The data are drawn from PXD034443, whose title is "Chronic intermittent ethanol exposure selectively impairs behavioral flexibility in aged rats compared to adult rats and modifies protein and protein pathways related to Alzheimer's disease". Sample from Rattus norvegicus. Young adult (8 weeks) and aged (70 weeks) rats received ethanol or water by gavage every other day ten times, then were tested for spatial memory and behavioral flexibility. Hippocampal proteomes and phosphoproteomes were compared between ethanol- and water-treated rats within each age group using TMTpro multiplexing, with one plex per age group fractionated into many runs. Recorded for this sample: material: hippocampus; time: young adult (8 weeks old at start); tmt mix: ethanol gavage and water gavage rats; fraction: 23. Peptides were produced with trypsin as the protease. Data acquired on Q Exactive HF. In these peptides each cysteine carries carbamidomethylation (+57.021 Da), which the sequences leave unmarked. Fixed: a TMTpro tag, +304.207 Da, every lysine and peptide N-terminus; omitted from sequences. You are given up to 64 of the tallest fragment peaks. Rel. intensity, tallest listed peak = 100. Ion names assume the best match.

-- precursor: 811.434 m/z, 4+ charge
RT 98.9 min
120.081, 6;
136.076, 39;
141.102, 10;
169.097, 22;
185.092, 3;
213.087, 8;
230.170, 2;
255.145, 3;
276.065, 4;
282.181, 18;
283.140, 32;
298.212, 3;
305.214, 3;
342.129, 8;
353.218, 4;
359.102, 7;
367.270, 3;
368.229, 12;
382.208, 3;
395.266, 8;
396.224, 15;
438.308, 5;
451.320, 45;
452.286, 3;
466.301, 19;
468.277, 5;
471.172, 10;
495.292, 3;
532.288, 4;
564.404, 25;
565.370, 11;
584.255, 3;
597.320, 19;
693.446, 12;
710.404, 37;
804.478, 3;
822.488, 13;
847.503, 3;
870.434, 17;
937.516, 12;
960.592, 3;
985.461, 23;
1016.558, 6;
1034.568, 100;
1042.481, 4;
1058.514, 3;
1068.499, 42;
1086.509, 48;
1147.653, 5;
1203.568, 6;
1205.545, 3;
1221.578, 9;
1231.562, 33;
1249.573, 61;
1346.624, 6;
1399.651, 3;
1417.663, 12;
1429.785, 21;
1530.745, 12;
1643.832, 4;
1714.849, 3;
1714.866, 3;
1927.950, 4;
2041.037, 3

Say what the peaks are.
136.076 [Y immonium], 141.102 [int. PA-CO], 169.097 [int. PA], 185.092 [int. PD-CO], 213.087 [int. PD], 276.065 [int. CD], 282.181 [int. PAL], 283.140 [int. PAN], 298.212 [int. ALL], 305.214 [cleaved tag], 342.129 [int. PDE], 382.208 [int. VPAN], 395.266 [int. PALL], 396.224 [int. PANI], 451.320 [y1+], 466.301 [int. PALLA], 468.277 [b1+], 471.172 [int. PDEE], 564.404 [y2+], 565.370 [int. PALLAV], 584.255 [int. PDEEL], 597.320 [b2+], 693.446 [y3+], 710.404 [b3+], 804.478 [y4-H2O+], 822.488 [y4+], 870.434 [b4+], 937.516 [y5+], 985.461 [b5+], 1016.558 [y6-H2O+], 1034.568 [y6+], 1058.514 [a6+], 1068.499 [b6-H2O+], 1086.509 [b6+], 1147.653 [y7+], 1221.578 [a7+], 1231.562 [b7-H2O+], 1249.573 [b7+], 1346.624 [b8+], 1399.651 [b9-H2O+], 1417.663 [b9+], 1429.785 [y10+], 1530.745 [b10+], 1643.832 [b11+], 1714.866 [b12+]

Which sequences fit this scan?
YELCDTYPALLAVPANIPDEELK [confident]

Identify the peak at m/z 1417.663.
The peak at m/z 1417.663 is assigned to b9+, which represents the first 9 residues (YELCDTYPA), charge 1+.

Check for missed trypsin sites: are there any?
Zero missed sites.